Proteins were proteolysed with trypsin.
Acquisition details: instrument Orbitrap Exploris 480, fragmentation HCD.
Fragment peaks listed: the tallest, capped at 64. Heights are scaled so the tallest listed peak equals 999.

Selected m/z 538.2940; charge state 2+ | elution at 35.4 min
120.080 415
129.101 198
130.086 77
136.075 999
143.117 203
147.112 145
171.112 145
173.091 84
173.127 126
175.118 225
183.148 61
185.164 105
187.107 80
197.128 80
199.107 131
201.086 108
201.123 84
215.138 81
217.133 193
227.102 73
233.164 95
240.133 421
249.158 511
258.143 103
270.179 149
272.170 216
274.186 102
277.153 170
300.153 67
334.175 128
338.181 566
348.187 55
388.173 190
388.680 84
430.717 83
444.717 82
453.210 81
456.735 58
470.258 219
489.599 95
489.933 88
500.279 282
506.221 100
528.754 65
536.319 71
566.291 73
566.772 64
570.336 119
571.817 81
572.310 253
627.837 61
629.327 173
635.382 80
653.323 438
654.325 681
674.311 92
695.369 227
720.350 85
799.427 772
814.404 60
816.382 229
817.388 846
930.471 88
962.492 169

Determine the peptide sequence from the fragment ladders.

The precursor, m/z 538.2940 with charge state 2+, has neutral mass 1074.573 Da.

With water plus a proton (19.018) as the starting point, the y ladder from the C-terminus reads:
y1 175.118: +156.100 = R
y2 274.186: +99.068 = V
y4 500.279: +226.093 = a gap consistent with E + P
y5 629.327: +129.048 = E
y7 799.427: +170.100 = a gap consistent with A + V, or G + L/I
y8 962.492: +163.065 = Y
Gap from the last y ion to MH+: 113.09 = L/I

b-ion ladder, read starting at the N-terminus, from a single proton (1.007):
b2 277.153: +276.146 = a gap consistent with L/I + Y
b3 334.175: +57.022 = G

Across the two ladders, b 334.175 to the complement of y 629.327: 113.09 = L/I

So far the sequence reads LYGLE[226.093 Da]VR, with masses in place of the unread parts. L stands for leucine or isoleucine, which have the same mass.

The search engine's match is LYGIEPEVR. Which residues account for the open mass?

226.093: PE, 226.095 by calculation
Calculated mass 1074.571 Da; observed 1074.573 Da.

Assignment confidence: confident
Assigned peaks:
ion	m/z
y1	175.12
y2	274.19
y4	500.28
y5	629.33
y7	799.43
y8	962.49
b2	277.15
b3	334.18
a2	249.16
internal-GIE	300.15
imm Y	136.08